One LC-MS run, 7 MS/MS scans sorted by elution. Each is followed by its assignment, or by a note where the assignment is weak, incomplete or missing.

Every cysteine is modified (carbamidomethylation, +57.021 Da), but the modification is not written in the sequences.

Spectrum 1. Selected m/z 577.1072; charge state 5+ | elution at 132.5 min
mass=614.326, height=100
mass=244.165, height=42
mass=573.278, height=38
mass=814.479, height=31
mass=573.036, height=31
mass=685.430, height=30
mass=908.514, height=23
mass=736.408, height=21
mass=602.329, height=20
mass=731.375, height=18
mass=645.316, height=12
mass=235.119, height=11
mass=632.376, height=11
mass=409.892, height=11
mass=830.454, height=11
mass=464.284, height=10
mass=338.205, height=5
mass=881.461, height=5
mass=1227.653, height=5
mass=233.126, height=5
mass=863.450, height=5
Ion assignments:
y8	830.454
y12	1227.653
y12++	614.326
y12+++	409.892
y21+++	736.408
Rank 1: NTKDNTPAVIHYSIVPGDKVEVDVAAK as its M+1 isotope, probability 55%
Neutral mass: 2880.500 Da (M+1 peak)

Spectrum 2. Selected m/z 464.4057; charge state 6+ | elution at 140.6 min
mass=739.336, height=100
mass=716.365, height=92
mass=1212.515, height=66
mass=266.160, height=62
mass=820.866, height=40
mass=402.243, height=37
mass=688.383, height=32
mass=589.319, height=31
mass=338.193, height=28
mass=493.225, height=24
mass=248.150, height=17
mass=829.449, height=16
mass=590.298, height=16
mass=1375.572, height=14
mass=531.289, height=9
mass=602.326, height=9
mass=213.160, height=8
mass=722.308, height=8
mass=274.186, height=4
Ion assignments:
y2	274.186
y3	402.243
y4	531.289
y5	602.326
y6	716.365
y7	829.449
b2	266.160
b13++	739.336
b13+++	493.225
b14++	820.866
b2-H2O	248.150
IV internal	213.160
Rank 1: HKPEYTPHVDTGDYIVVINAEQVR as its M+1 isotope, probability 90%
Monoisotopic mass: 2779.3929 Da | Neutral mass: 2780.391 Da (M+1 peak)

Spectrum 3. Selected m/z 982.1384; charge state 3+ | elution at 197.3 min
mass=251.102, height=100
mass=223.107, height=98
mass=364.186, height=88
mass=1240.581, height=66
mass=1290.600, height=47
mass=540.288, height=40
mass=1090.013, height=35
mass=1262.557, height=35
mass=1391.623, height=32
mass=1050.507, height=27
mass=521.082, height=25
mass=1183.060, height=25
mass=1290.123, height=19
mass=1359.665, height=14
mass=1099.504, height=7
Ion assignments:
y10	1050.507
y13	1391.623
y19++	1090.013
y21++	1183.060
y22++	1240.581
y23++	1290.123
b2	251.102
b3	364.186
a2	223.107
Rank 1: SYLVDSVNEFQRLPDEPFCGSLAGNK as its M+2 isotope, probability 90%
Monoisotopic mass: 2941.3916 Da | Neutral mass: 2943.393 Da (M+2 peak)

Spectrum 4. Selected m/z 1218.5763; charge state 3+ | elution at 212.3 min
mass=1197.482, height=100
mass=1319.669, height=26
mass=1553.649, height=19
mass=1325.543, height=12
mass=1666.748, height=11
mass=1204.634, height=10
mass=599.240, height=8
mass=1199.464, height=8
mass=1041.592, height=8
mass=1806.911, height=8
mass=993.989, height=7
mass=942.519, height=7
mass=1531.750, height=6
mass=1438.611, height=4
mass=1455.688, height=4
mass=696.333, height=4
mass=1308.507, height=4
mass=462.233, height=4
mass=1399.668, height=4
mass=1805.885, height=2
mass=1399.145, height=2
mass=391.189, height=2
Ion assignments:
y3	391.189
y4	462.233
y6	696.333
y10	1197.482
y10++	599.240
y11	1325.543
y12	1438.611
y13	1553.649
y14	1666.748
b10	942.519
b11	1041.592
b12	1204.634
b13	1319.669
b15	1531.750
b19++	993.989
y11-NH3	1308.507
Rank 1: GAARPGFSVVVYDPDLDQVIDLQPCEDAYASER as its M+1 isotope, probability 90%
Monoisotopic mass: 3651.7151 Da | Neutral mass: 3652.707 Da (M+1 peak)

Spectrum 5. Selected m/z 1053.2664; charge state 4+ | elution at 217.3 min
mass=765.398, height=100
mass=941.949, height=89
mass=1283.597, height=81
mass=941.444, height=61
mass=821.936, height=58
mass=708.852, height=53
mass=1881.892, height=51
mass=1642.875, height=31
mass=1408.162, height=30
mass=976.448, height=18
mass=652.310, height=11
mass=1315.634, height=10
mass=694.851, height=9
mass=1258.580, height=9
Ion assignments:
y17	1881.892
y17++	941.444
y24++	1283.597
b11++	652.310
b12++	708.852
b13++	765.398
b14	1642.875
b14++	821.936
y17++ 13C	941.949
Rank 1: LQQDTSIHWHGIILPANMDGVPGLSFHGIAPDGMYEYK as its M+2 isotope, probability 60%
Neutral mass: 4209.036 Da (M+2 peak)

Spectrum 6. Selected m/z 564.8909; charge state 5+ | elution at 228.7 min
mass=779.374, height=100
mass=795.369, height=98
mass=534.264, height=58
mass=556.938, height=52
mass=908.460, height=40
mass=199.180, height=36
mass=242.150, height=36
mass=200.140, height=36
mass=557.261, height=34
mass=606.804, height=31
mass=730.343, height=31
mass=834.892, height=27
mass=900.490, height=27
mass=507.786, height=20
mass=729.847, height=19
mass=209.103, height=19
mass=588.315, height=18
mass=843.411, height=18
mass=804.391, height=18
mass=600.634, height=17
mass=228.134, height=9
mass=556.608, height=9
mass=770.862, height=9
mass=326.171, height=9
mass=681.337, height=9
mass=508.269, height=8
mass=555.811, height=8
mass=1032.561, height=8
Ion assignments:
y5	588.315
y7	804.391
y11++	606.804
y13++	729.847
y14++	779.374
y15++	843.411
b2	209.103
b5	534.264
b6	681.337
b7	795.369
b8	908.460
y14-NH3++	770.862
y15-NH3++	834.892
NL-CO internal	200.140
NL internal	228.134
LQ internal	242.150
PEV internal	326.171
y13++ 13C	730.343
Rank 1: AHPEVFNLLLQVMDHGTLTDNNGRK as its M+1 isotope, probability 90%
Monoisotopic mass: 2818.4184 Da | Neutral mass: 2819.418 Da (M+1 peak)

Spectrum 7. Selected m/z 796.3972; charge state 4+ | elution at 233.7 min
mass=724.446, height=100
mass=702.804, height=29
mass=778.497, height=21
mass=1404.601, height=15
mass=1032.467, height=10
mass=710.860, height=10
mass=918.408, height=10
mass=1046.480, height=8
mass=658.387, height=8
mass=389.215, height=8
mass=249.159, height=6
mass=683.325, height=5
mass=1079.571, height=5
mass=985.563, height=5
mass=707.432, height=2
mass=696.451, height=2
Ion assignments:
y3	389.215
y8	918.408
y9	1032.467
y13	1404.601
y13++	702.804
b13-H2O++	710.860
a2	249.159
Rank 1: YLQADFDKVSIASLLLPSGMNGDEDLNQK as its M+1 isotope, probability 60%
Neutral mass: 3181.560 Da (M+1 peak)

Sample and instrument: Taxon: Pseudomonas putida KT2440. Experimental condition: strain: PaW85 (KT2440 isogenic); material: whole cells; genotype: rluA deletion; medium: M9 glucose + casamino acids; time: mid-log phase. Enzyme used for proteolysis: trypsin. The mass spectrometer used for acquisition was LTQ Orbitrap XL.